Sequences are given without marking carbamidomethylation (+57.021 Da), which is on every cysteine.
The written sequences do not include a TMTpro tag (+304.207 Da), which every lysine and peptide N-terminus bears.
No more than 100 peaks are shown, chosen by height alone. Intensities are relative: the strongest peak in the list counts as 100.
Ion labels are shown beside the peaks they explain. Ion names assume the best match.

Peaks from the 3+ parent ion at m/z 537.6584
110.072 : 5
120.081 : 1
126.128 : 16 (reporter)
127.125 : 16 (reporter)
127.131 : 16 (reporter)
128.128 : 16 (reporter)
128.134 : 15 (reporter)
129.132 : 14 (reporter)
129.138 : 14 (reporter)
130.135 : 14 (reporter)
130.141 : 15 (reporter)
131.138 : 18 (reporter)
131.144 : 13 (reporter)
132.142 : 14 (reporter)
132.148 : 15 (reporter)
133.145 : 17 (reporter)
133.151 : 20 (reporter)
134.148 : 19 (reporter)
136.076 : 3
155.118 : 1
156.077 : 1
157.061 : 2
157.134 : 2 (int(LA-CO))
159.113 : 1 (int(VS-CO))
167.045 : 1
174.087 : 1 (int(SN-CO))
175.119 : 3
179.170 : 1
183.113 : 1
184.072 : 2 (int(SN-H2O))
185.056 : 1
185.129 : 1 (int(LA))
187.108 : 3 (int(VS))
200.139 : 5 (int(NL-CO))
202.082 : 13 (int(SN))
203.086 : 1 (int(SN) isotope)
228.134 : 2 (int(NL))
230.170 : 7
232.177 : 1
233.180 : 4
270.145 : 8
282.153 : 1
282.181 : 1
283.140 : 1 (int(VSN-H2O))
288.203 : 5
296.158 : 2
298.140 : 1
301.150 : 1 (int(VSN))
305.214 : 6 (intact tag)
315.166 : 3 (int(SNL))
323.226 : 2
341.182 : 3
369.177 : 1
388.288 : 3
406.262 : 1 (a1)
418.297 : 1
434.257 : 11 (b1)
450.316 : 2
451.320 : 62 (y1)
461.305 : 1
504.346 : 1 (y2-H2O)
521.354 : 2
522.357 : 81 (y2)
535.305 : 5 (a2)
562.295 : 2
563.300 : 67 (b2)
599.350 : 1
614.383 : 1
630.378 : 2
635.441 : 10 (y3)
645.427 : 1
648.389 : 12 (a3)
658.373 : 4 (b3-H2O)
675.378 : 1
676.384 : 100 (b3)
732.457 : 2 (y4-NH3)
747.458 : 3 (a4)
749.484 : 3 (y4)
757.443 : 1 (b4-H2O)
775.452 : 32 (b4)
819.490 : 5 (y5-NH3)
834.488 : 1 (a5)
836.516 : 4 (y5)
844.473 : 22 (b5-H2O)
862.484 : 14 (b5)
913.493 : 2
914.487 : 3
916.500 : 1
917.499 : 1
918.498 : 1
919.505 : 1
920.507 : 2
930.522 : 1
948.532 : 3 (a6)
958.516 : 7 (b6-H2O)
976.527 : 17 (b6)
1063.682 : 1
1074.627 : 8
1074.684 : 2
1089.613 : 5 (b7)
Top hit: EEIVSNLAK (confidence 0.99)
Modified residues: only the fixed ones
Molecular formula: C59[13C]14H125N13[15N]4O22
Mass error: -0.2 ppm
Explained intensity: 89%
Bond coverage: 8 of 8
Observed mass: 1609.953 Da
Order not fixed by the main ion series: none

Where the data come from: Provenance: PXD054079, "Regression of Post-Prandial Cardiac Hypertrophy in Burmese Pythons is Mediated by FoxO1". The sample derives from Python bivittatus. Conditions of this sample: material: heart ventricle tissue; mixed: pooled feeding timepoints (TMT multiplex). The digesting enzyme was trypsin. Spectra were acquired on Q Exactive HF-X. The software merged each recognised isotope cluster into one peak at charge 1.